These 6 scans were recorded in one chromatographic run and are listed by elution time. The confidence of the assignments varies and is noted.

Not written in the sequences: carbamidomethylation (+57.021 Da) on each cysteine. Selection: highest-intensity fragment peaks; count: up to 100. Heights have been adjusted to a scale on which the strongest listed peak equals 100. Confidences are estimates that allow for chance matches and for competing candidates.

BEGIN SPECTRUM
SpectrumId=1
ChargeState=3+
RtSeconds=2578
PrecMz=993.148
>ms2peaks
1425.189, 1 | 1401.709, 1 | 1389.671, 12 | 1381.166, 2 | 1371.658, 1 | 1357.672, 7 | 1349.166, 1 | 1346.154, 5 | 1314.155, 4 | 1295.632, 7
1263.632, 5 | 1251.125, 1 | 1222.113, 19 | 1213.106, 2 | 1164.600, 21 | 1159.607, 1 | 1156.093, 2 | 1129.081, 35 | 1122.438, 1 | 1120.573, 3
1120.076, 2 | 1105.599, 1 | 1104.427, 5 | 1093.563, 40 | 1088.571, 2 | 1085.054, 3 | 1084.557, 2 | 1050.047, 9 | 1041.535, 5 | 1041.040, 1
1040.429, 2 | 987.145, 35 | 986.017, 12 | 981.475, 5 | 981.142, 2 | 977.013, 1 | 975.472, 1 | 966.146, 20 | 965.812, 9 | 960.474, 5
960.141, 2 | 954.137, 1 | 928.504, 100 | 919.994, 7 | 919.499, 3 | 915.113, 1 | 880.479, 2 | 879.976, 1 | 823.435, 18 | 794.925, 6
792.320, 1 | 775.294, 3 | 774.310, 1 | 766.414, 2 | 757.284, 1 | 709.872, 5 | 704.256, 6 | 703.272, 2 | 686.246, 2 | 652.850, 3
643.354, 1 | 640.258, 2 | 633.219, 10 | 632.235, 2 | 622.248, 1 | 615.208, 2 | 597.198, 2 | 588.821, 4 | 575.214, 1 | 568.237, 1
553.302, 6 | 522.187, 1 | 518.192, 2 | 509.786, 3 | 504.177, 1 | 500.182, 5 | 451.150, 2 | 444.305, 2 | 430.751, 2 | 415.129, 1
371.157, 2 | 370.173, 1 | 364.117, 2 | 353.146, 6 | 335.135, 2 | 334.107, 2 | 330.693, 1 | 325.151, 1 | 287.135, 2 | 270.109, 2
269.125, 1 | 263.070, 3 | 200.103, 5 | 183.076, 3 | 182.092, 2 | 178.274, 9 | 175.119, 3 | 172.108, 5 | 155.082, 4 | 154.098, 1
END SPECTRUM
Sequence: QASTM(+15.99)DAASQDPIGGLNQASGTSLSEIRR - 99%
Peaks accounted for: y1 +R (175.119); y3 +IR (444.305); y5++ +SE (330.693); y7++ +SL (430.751); y9++ +GT (509.786); y10 +S (1105.599); y10++ (553.302); y11++ +A (588.821); y12++ +Q (652.850); y13++ +N (709.872); y14++ +L (766.414); y15++ +G (794.925); y16++ +G (823.435); y17++ +I (879.976); y18++ +P (928.504); y19++ +D (986.017); y20++ +Q (1050.047); y21++ +S (1093.563); y22++ +A (1129.081); y23++ +A (1164.600); y24++ +D (1222.113); y25++ +M(+15.99) (1295.632); y26++ +T (1346.154); y27++ +S (1389.671); y28++ +A (1425.189); b2 +QA (200.103); b3 +S (287.135); b8 (792.320); b11 +SQD (1122.438); y5-NH3 (643.354); y10-NH3 (1088.571); y11-NH3 (1159.607); y13-NH3 (1401.709); y18-H2O++ (919.499); y18-NH3++ (919.994); y19-H2O++ (977.013); y20-H2O++ (1041.040); y20-NH3++ (1041.535); y21-H2O++ (1084.557); y21-NH3++ (1085.054); y22-H2O++ (1120.076); y22-NH3++ (1120.573); y23-NH3++ (1156.093); y24-H2O++ (1213.106); y25-CH4SO++ (1263.632); y26-CH4SO++ (1314.155); y27-CH4SO++ (1357.672); y27-NH3++ (1381.166); b2-H2O (182.092); b2-NH3 (183.076); b3-H2O (269.125); b3-NH3 (270.109); b4-H2O (370.173); b4-NH3 (371.157); b5-NH3 (518.192); b6-H2O (632.235); b6-NH3 (633.219); b7-H2O (703.272); b7-NH3 (704.256); b8-H2O (774.310); b8-NH3 (775.294); b11-H2O (1104.427); a2 (172.108); precursor-H2O+++ (987.145); internal M(+15.99)D (263.070); internal M(+15.99)DA (334.107); internal TM(+15.99)D (364.117); internal STM(+15.99)D (451.150); y17++ isotope (880.479)

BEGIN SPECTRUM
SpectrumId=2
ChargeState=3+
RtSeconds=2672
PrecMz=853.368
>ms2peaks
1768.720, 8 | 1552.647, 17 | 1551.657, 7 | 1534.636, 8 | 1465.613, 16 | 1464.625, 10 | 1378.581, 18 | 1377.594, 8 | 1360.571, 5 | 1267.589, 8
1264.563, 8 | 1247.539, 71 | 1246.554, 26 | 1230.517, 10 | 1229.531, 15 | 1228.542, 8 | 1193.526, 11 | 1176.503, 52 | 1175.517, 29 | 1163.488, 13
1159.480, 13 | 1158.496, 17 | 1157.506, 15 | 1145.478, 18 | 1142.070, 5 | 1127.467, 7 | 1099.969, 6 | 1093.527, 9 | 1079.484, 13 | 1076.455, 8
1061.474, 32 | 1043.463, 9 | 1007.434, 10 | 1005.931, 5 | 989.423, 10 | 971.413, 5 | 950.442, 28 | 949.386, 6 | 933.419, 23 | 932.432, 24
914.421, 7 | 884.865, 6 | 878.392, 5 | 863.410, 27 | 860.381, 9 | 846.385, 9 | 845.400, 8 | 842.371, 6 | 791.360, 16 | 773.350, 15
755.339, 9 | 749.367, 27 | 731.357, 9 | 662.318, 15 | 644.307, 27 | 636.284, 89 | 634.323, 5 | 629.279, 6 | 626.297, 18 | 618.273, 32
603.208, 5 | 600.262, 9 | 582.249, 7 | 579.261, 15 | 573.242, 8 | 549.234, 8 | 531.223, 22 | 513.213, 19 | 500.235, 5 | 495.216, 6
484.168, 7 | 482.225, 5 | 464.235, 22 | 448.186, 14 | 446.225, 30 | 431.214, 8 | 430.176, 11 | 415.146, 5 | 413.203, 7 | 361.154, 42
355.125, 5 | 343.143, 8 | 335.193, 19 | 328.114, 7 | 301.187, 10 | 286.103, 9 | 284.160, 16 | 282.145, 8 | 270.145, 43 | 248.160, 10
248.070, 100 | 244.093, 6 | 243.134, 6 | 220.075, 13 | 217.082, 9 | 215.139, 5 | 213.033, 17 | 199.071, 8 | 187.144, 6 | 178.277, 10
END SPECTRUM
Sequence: unassigned

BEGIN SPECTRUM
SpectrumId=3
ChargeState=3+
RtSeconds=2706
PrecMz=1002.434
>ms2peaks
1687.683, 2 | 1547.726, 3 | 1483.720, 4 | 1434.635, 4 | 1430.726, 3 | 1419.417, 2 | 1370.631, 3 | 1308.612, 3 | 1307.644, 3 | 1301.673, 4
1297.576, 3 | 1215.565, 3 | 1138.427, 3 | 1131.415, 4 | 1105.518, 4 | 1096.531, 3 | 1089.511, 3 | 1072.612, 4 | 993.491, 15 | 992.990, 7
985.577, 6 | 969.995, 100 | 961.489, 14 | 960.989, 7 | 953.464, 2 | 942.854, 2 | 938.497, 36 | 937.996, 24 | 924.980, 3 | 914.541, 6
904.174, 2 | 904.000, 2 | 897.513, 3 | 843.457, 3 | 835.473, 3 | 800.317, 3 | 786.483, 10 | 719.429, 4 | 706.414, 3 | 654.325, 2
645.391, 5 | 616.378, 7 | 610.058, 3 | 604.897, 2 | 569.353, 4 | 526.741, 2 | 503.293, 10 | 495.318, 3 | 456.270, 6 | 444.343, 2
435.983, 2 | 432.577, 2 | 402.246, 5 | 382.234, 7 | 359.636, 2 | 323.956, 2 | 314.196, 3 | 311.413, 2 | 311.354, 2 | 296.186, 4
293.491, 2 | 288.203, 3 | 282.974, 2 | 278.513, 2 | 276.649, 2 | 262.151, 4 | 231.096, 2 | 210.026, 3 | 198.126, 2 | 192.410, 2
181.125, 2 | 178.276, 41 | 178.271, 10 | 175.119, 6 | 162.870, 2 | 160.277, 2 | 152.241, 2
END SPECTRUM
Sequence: INNDNNDDTDGEEEEDNSAQK(+42.01)LTNLR - 90%
Peaks accounted for: y1 +R (175.119); y2 +L (288.203); y3 +N (402.246); y4 +T (503.293); y5 +L (616.378); y6 +K(+42.01) (786.483); y7 +Q (914.541); y8 +A (985.577); y9 +S (1072.612); y11 +DN (1301.673); y12 +E (1430.726); b7 (800.317); b10 +DTD (1131.415); y7-NH3 (897.513)

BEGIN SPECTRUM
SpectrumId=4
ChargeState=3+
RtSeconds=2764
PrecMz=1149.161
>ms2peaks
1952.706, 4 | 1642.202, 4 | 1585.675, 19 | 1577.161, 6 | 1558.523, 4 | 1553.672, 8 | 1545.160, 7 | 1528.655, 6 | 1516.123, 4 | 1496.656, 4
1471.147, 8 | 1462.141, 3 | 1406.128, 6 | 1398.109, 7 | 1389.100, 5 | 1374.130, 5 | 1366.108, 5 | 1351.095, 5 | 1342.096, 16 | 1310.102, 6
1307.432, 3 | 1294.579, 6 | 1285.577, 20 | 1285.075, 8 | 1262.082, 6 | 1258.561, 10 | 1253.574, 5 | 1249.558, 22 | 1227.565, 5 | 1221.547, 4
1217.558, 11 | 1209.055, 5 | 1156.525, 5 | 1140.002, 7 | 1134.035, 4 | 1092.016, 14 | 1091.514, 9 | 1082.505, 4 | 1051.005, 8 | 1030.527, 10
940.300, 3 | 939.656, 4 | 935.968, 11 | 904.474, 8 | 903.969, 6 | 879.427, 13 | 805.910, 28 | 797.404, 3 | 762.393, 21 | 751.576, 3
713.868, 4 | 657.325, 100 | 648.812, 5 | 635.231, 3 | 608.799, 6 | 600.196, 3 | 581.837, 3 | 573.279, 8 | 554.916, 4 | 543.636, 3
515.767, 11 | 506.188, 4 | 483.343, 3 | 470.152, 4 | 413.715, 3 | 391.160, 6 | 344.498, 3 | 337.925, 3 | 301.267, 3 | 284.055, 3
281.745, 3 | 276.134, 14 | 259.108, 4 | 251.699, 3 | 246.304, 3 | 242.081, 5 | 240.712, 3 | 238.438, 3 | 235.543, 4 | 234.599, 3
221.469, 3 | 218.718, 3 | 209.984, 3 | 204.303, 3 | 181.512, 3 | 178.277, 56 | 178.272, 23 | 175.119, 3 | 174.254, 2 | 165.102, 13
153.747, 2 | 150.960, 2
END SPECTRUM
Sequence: no peptide assigned

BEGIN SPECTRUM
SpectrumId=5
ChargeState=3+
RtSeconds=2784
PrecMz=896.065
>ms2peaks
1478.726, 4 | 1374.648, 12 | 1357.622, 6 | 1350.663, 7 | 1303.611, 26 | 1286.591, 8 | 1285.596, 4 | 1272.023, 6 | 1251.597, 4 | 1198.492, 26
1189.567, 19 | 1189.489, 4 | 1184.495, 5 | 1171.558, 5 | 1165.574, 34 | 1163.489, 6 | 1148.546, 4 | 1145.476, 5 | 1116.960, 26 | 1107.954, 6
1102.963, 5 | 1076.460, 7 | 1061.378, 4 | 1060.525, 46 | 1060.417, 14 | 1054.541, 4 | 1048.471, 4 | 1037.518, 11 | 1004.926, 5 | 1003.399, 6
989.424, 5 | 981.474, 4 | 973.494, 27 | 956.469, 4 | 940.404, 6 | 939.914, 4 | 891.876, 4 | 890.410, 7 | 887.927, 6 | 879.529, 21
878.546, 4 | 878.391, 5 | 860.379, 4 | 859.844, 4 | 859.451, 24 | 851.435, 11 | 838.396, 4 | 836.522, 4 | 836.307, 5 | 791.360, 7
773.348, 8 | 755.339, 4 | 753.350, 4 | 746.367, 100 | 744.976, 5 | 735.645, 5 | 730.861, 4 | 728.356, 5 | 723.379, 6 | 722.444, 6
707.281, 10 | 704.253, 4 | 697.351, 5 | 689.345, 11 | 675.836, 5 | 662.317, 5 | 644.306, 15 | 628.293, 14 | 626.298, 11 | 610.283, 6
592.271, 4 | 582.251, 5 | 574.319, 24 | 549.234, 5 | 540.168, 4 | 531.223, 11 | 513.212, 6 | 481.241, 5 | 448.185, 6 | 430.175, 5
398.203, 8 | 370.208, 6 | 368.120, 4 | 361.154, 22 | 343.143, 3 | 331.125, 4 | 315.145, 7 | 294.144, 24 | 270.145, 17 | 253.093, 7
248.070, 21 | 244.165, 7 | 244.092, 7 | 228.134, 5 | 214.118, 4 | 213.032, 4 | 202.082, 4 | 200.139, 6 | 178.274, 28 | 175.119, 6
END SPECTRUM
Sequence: unidentified

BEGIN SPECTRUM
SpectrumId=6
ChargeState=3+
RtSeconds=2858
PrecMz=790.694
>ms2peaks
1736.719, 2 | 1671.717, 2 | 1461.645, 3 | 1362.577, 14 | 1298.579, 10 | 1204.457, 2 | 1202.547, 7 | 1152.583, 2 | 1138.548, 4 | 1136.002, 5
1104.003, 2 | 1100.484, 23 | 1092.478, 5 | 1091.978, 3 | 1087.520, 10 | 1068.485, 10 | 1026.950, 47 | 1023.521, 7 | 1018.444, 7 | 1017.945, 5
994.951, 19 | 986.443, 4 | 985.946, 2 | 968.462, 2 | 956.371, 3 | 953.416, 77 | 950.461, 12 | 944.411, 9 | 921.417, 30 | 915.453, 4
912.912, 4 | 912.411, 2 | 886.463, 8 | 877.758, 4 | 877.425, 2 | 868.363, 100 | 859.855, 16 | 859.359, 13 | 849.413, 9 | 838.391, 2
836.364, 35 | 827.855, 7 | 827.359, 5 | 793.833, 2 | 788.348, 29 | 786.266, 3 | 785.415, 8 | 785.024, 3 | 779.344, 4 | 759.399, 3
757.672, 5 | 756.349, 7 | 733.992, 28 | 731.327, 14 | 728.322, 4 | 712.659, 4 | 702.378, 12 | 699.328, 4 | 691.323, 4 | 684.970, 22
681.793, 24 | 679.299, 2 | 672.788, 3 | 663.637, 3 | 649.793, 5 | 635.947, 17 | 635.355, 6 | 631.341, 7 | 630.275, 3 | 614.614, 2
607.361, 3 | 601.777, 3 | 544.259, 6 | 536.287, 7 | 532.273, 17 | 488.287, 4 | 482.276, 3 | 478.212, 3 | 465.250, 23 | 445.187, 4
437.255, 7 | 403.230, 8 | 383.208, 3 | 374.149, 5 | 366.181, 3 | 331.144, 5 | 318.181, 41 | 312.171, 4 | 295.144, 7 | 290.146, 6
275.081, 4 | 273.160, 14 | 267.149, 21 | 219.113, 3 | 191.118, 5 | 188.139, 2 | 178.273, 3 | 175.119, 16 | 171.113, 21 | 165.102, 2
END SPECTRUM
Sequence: VAFFK(+42.01)CNVCDHTM(+15.99)AVEIDR - 90%
Peaks accounted for: y1 +R (175.119); y2 +D (290.146); y3 +I (403.230); y4 +E (532.273); y5 +V (631.341); y6 +A (702.378); y7 +M(+15.99) (849.413); y8 +T (950.461); y9 +H (1087.520); y9++ (544.259); y10 +D (1202.547); y10++ (601.777); y11 +C (1362.577); y11++ (681.793); y12 +V (1461.645); y12++ (731.327); y13++ +N (788.348); y14++ +C (868.363); y15++ +K(+42.01) (953.416); y16++ +F (1026.950); y16+++ (684.970); y17++ +F (1100.484); y17+++ (733.992); y18++ +A (1136.002); y18+++ (757.672); b2 +VA (171.113); b3 +F (318.181); b4 +F (465.250); b5 +K(+42.01) (635.355); y7-CH4SO (785.415); y8-CH4SO (886.463); y9-CH4SO (1023.521); y10-CH4SO (1138.548); y11-CH4SO (1298.579); y11-CH4SO++ (649.793); y11-H2O++ (672.788); y12-CH4SO++ (699.328); y13-CH4SO++ (756.349); y13-H2O++ (779.344); y14-CH4SO (1671.717); y14-CH4SO++ (836.364); y14-H2O++ (859.359); y14-NH3++ (859.855); y15-CH4SO++ (921.417); y15-H2O++ (944.411); y16-CH4SO++ (994.951); y16-H2O++ (1017.945); y16-NH3++ (1018.444); y17-CH4SO++ (1068.485); y17-NH3++ (1091.978); y18-CH4SO++ (1104.003); a4 (437.255); a5 (607.361); precursor-NH3+++ (785.024); internal AF-CO (191.118); internal AF (219.113); internal FF-CO (267.149); internal CN (275.081); internal FF (295.144); internal K(+42.01)C (331.144); internal AFF (366.181); internal CNV (374.149); internal K(+42.01)CN (445.187); internal FK(+42.01)C (478.212); internal AFFK(+42.01) (536.287); y17-NH3++ isotope (1092.478)

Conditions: Sample: Saccharomyces cerevisiae. Sample conditions: run type: fraction series; material: purified MCM2-7 double hexamer-Sld3/Sld7 protein complex; treatment: BS3 crosslinking; dose: 5 mM BS3; extract: tryptic peptides, size exclusion enriched crosslinked peptides; fraction: SEC fraction 8. Digestion: trypsin. Measured on Orbitrap Fusion Lumos.